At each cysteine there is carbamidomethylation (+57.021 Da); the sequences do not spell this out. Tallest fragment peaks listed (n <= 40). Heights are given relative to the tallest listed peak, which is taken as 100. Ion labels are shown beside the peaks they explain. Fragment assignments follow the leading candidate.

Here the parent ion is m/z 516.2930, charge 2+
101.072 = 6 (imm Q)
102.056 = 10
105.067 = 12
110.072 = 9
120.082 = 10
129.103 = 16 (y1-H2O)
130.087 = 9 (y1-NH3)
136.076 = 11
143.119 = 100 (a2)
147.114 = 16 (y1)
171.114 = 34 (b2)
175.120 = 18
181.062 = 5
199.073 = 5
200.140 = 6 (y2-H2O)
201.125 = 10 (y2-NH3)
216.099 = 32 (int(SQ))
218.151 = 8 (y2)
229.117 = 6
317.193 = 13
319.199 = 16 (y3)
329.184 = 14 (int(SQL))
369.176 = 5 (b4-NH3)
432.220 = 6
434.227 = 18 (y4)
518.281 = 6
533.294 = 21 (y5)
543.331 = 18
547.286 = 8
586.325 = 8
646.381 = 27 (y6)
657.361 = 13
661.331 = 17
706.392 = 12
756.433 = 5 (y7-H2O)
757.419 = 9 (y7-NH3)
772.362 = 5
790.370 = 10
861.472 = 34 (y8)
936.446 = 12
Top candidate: AVSQLVDTAK (confidence 99%)
Elemental formula: C44H78N12O16
Calculated mass: 1030.5659 Da
Precursor mass error: +5.4 ppm
Share of listed intensity explained: 64%
From protein: Elongation factor 3 (CEF3, P25997)

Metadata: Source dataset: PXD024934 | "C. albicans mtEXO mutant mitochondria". Species: Candida albicans. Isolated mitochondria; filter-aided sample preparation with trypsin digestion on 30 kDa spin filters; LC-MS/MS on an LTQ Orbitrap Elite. Sample details: material: isolated mitochondria; extract: FASP trypsin digest. Enzymatic digestion was performed using trypsin. Fragmentation by HCD; spectra measured on LTQ Orbitrap Elite.